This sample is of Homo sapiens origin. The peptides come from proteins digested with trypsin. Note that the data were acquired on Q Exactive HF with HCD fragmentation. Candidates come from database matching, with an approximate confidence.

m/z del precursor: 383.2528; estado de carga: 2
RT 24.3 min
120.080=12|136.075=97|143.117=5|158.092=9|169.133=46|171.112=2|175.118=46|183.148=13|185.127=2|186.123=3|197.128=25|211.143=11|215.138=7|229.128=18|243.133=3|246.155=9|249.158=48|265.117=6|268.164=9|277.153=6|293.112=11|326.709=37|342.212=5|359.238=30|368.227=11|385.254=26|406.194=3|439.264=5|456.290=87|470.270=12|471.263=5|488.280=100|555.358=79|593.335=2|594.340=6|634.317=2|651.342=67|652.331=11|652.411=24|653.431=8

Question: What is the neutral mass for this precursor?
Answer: Using (m/z − 1.00728) × 2, the mass is 764.491 Da.

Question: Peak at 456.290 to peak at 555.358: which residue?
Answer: The observed gap, 99.068, agrees with the residue mass of valine (V), 99.068.

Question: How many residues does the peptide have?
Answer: Peptide length = 7 residues.

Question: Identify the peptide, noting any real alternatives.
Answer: LPVAPLR (99%)

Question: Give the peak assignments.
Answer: 158.092 y(1)-NH3, 175.118 y(1), 183.148 a(2), 211.143 b(2), 268.164 internal PVA, 326.709 y(6)++, 368.227 y(3)-NH3, 385.254 y(3), 439.264 y(4)-NH3, 456.290 y(4), 555.358 y(5), 652.411 y(6)

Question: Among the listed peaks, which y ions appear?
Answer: y1, y3, y4, y5 and y6.

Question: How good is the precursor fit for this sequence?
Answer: The theoretical m/z is 383.2527, which gives an error of +0.2 ppm.

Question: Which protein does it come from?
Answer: Complement C1s subcomponent (C1S, P09871), residues 587 to 593.